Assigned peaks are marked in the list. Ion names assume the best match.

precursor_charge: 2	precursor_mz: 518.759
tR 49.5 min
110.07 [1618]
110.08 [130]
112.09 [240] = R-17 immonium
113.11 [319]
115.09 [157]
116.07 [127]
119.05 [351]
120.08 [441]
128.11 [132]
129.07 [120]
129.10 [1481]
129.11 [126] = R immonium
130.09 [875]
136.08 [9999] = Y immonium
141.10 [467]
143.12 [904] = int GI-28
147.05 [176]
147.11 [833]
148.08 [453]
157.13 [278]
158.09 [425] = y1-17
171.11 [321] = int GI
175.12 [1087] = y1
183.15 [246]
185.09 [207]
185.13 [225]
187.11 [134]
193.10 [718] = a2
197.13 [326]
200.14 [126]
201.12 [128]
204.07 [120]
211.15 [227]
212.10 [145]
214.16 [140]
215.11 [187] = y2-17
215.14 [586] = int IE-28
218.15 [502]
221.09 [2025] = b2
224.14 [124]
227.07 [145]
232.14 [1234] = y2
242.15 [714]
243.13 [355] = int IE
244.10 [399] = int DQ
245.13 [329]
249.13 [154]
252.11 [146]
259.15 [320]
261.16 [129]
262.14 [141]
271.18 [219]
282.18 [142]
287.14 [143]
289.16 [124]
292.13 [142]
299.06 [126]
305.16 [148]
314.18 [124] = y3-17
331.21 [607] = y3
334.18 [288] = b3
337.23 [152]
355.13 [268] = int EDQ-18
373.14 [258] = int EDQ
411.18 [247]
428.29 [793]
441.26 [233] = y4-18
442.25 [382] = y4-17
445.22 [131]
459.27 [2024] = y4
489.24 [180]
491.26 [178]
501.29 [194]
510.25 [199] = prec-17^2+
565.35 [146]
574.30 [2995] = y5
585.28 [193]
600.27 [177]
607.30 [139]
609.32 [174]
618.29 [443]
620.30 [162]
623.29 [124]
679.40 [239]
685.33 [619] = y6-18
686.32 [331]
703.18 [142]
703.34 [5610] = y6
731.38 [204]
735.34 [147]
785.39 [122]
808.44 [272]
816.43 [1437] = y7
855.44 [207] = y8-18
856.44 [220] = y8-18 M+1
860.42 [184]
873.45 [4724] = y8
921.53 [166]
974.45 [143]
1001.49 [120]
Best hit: YGIEDQVGR 99%
Chemical formula: C44H69N13O16 | Theoretical neutral mass: 1035.4985 Da | Share of listed intensity explained: 67% | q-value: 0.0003 | Measured neutral mass: 1035.503 Da | Residues whose order the peaks leave open: none

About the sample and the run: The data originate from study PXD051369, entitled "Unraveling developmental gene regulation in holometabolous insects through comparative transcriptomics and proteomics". The material is from Bombyx mori. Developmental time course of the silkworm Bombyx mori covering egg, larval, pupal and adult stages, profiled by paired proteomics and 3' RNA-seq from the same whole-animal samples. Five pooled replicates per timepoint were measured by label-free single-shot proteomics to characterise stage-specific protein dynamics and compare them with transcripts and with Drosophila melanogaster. Conditions of this sample: material: whole animal; time: egg, freshly laid (white); stage: egg. Protease used: trypsin. How were the spectra acquired? On Orbitrap Exploris 480, using HCD.